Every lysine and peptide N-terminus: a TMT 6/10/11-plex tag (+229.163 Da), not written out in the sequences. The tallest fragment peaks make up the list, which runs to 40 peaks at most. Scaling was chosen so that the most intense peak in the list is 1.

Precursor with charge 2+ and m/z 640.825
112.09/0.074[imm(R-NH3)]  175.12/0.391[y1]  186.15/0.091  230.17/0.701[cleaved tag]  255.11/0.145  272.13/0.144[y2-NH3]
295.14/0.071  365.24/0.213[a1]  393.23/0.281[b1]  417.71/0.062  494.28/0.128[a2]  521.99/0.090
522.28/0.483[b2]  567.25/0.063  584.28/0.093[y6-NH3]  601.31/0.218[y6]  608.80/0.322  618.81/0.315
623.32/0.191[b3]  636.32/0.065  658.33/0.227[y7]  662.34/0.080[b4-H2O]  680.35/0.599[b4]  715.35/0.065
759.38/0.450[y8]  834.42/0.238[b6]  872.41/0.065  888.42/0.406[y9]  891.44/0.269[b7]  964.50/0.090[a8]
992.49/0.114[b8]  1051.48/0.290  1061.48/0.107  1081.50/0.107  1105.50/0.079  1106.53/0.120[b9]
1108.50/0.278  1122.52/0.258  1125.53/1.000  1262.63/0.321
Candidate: YETGPGGTNR
Reliability: 99%
Calculated monoisotopic mass: 1279.6360 Da | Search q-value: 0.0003 | Observed mass: 1279.635 Da

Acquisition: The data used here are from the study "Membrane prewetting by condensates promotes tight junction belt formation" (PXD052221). The sample is from Canis lupus familiaris. The enzyme used for digestion was trypsin. Measured on Orbitrap Fusion Lumos.